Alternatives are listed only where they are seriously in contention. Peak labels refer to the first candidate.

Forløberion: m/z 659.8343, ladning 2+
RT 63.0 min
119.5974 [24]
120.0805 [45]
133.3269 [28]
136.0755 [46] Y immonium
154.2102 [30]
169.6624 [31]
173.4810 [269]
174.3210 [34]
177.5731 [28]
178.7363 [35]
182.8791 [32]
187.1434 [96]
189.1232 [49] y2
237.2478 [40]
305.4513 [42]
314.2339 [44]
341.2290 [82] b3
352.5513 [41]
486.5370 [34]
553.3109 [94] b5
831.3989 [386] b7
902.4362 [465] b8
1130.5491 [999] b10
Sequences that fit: {"RLAPDYDALDVA": "90%"}
Chemical formula: C58H91N15O20
Theoretical neutral mass: 1317.6565 Da
Precursor mass error: -1.8 ppm
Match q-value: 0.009
Protein's organism: Homo sapiens
Stretches of unproven order: R1-A3, P4-D5, Y6-D7, L9-D10, V11-A12

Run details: The sample derives from Homo sapiens. Sample conditions: run type: fraction series; strain: SK-N-MC expressing HLA-A*02:01; material: cells; health: Ewing sarcoma; treatment: untreated; extract: HLA class I peptides (bb7.2 immunoprecipitation); fraction: 10. No digest: the peptides were measured without adding a protease. For these measurements the instrument was Orbitrap Fusion.